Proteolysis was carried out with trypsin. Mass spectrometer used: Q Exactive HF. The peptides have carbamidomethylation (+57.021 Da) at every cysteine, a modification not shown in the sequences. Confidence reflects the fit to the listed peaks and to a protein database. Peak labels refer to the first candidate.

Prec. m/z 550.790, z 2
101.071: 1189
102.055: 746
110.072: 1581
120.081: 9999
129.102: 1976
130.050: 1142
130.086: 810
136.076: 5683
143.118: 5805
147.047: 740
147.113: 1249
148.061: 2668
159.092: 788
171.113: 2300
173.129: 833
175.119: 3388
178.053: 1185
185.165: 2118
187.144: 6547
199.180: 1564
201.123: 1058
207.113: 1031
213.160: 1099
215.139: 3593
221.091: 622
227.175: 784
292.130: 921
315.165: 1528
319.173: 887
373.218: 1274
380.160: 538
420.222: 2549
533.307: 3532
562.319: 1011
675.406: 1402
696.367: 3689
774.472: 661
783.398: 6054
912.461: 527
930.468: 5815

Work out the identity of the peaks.
immonium F (120.081), immonium Y (136.076), a2 (143.118), b2 (171.113), y1 (175.119), internal LT-CO (187.144), internal LT (215.139), y3 (319.173), y4 (420.222), y5 (533.307), y6 (696.367), y7 (783.398), y8-H2O (912.461), y8 (930.468)

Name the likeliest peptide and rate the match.
AVFSYLTGSR, probability 0.99